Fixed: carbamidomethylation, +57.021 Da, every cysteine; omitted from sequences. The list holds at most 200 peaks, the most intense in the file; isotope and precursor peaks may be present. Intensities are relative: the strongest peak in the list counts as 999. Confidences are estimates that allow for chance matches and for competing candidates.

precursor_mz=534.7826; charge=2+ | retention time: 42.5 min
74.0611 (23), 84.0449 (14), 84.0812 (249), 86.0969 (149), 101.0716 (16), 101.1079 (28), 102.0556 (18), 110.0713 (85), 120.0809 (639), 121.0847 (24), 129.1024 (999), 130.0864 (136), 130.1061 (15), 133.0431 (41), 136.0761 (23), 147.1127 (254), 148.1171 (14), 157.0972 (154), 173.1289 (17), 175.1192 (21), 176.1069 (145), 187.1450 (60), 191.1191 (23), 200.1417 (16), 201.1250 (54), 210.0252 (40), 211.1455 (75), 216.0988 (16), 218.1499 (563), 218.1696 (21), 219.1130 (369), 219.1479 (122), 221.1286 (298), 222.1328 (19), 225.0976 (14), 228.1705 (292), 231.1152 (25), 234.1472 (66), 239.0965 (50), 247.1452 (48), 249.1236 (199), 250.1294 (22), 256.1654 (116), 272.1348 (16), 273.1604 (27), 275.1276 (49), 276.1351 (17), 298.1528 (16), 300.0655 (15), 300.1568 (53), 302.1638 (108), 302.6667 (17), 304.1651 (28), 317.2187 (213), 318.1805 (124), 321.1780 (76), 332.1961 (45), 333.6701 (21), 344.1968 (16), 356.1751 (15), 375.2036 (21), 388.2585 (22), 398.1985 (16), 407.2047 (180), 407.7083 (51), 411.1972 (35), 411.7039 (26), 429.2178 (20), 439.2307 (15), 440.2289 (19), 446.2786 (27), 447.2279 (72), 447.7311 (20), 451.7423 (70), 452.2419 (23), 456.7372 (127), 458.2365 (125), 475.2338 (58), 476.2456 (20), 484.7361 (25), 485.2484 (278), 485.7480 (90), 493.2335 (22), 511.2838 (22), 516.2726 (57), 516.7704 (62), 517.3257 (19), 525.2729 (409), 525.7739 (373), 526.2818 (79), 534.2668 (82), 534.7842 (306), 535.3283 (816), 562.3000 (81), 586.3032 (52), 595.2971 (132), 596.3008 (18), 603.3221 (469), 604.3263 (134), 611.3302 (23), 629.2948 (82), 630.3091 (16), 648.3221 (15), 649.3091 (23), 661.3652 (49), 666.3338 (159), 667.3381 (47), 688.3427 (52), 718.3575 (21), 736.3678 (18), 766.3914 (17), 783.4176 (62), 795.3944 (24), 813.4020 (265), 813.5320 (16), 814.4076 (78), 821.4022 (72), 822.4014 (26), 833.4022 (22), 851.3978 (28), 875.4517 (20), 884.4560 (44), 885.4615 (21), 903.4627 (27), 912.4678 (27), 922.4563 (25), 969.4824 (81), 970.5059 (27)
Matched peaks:
- 147.1127: y1 +K
- 234.1472: y2 +S
- 321.1780: y3 +S
- 458.2365: y4 +H
- 595.2971: y5 +H
- 298.1528: y5++
- 666.3338: y6 +A
- 333.6701: y6++
- 813.4020: y7 +F
- 407.2047: y7++
- 912.4678: y8 +V
- 456.7372: y8++
- 969.4824: y9 +G
- 485.2484: y9++
- 157.0972: b2 +VG
- 256.1654: b3 +V
- 611.3302: b6 +FAH
- 922.4563: b9 +HSS
- 130.0864: y1-NH3
- 440.2289: y4-H2O
- 648.3221: y6-H2O
- 649.3091: y6-NH3
- 795.3944: y7-H2O
- 398.1985: y7-H2O++
- 476.2456: y9-H2O++
- 129.1024: a2
- 228.1705: a3
- 534.7842: precursor++
- 191.1191: int. FA-CO
- 219.1130: int. FA
- 219.1479: int. VF-CO
- 225.0976: int. HS
- 247.1452: int. VF
- 275.1276: int. HH
- 304.1651: int. GVF
- 318.1805: int. VFA
- 356.1751: int. FAH
- 375.2036: int. GVFA
- 493.2335: int. FAHH
- 84.0812: K-NH3 immonium
- 101.1079: K immonium
- 110.0713: H immonium
- 120.0809: F immonium
- 121.0847: F immonium isotope
- 130.1061: a2 isotope
- 148.1171: y1 isotope
- 407.7083: y7++ isotope
- 485.7480: y9++ isotope
- 596.3008: y5 isotope
- 667.3381: y6 isotope
- 814.4076: y7 isotope
Rank 1: VGVFAHHSSK
Conf.: confident
Other contenders: -
Modifications: none; Precursor error: -0.5 ppm; Intensity explained: 50%; Bonds covered: 9 of 9; Protein match: Protein smoothened (smo, P91682); Protein positions: 763-772; Observed mass: 1067.551 Da; Stretches of unproven order: none

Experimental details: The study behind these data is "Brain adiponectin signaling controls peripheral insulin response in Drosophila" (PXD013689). The sample derives from Drosophila melanogaster. Sample conditions: material: whole larvae lysate; extract: anti-Myc immunoprecipitation. The protease used was trypsin. Source instrument: Q Exactive.